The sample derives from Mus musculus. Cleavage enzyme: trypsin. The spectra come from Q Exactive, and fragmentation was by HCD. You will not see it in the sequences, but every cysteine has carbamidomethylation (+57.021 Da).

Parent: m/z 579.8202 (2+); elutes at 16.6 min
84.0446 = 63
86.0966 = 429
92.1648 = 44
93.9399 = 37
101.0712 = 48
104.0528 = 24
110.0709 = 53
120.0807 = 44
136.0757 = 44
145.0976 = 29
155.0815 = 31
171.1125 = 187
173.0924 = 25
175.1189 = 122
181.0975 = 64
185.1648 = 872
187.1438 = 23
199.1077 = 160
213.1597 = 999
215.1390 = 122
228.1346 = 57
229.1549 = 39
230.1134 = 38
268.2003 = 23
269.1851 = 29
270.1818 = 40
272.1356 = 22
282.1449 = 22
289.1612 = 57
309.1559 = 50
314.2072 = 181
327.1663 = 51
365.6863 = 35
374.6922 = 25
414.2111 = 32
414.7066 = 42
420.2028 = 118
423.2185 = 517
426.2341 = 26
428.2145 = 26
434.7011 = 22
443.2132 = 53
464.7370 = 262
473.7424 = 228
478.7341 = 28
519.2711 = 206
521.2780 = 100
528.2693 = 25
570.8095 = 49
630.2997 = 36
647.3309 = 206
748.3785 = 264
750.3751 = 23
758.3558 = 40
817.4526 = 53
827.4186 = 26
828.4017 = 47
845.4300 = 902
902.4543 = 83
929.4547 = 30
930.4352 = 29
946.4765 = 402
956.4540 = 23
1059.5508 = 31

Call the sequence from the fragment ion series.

At charge 2+, a precursor m/z of 579.8202 gives a neutral mass of 1157.626 Da.

From the C-terminus, the y series, with water plus one proton (19.018) as its origin:
y1 175.1189: +156.1011 = R
y2 289.1612: +114.0423 = N
y3 420.2028: +131.0416 = M
y4 519.2711: +99.0683 = V
y5 647.3309: +128.0598 = Q
y6 748.3785: +101.0476 = T
y7 845.4300: +97.0515 = P
y8 946.4765: +101.0465 = T
Delta (MH+ - last y): 212.16 = maybe L/I + V; order not shown

b series, read from the N-terminus, beginning at a proton (1.007):
b2 213.1597: +212.1524 = maybe L/I + V; order not shown
b3 314.2072: +101.0475 = T

Result: <gap 212.1524>TPTQVMNR, incomplete where a mass is shown.

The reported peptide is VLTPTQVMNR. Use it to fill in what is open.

212.1524 Da is VL, whose residues add up to 212.152.
The peptide's calculated mass is 1157.623 Da.

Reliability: almost certain, 99%
Fragment ions: {"175.1189": "y1 +R", "289.1612": "y2 +N", "420.2028": "y3 +M", "519.2711": "y4 +V", "647.3309": "y5 +Q", "748.3785": "y6 +T", "374.6922": "y6++", "845.4300": "y7 +P", "423.2185": "y7++", "946.4765": "y8 +T", "473.7424": "y8++", "213.1597": "b2 +VL", "314.2072": "b3 +T", "272.1356": "y2-NH3", "630.2997": "y5-NH3", "365.6863": "y6-H2O++", "827.4186": "y7-H2O", "828.4017": "y7-NH3", "414.2111": "y7-H2O++", "414.7066": "y7-NH3++", "929.4547": "y8-NH3", "464.7370": "y8-H2O++", "521.2780": "y9-H2O++", "185.1648": "a2", "570.8095": "precursor-H2O++", "171.1125": "int. TP-CO", "181.0975": "int. TP-H2O", "187.1438": "int. LT-CO", "199.1077": "int. TP", "215.1390": "int. LT", "228.1346": "int. QV", "230.1134": "int. TQ", "309.1559": "int. PTQ-H2O", "327.1663": "int. PTQ", "426.2341": "int. PTQV", "428.2145": "int. TPTQ", "84.0446": "imm Q-NH3", "86.0966": "imm L/I", "101.0712": "imm Q", "104.0528": "imm M"}